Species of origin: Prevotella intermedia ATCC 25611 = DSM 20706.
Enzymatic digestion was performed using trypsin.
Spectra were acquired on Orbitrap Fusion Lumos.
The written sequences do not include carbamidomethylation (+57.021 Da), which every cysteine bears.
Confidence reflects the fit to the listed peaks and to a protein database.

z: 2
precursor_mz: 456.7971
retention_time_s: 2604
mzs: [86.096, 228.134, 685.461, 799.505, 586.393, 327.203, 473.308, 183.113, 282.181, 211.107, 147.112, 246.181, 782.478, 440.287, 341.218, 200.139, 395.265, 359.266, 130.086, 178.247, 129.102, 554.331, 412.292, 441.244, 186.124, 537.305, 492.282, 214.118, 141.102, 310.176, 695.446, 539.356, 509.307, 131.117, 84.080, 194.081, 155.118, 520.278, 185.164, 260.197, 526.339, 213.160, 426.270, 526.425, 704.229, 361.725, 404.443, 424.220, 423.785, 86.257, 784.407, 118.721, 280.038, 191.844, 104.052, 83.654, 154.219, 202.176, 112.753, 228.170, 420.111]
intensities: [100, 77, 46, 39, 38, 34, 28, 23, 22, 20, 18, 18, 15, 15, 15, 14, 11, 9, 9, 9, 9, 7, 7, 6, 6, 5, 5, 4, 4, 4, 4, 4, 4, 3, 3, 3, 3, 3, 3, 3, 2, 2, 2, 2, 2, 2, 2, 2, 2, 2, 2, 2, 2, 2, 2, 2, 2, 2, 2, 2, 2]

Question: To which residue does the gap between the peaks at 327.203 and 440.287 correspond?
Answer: The spacing comes out at 113.084. That corresponds to leucine or isoleucine (L/I), residue mass 113.084.

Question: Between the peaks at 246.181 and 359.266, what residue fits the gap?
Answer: Gap 113.085: leucine or isoleucine (L/I), residue mass 113.084.

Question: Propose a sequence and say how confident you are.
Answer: LNVLNLVK
Estimated confidence: very strong
Alternatives: nothing close

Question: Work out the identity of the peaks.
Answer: imm K-NH3 (84.080); imm L/I (86.096); y1-H2O+ (129.102); y1-NH3+ (130.086); y1+ (147.112); int. VL-CO (185.164); int. NV-CO (186.124); a2+ (200.139); b2-NH3+ (211.107); int. VL (213.160); int. NV (214.118); b2+ (228.134); y2-H2O+ (228.170); y2+ (246.181); b3-NH3+ (310.176); b3+ (327.203); int. LNL (341.218); y3+ (359.266); a4+ (412.292); b4+ (440.287); int. NVLN (441.244); y4+ (473.308); a5+ (526.339); b5-NH3+ (537.305); b5+ (554.331); y5+ (586.393); y6+ (685.461); y7-NH3+ (782.478); y7+ (799.505)

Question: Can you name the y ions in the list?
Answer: y1, y2, y3, y4, y5, y6 and y7.

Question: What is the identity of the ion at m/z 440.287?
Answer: The peak at m/z 440.287 is the ion b4+, which here means the first 4 residues (LNVL), charge 1+.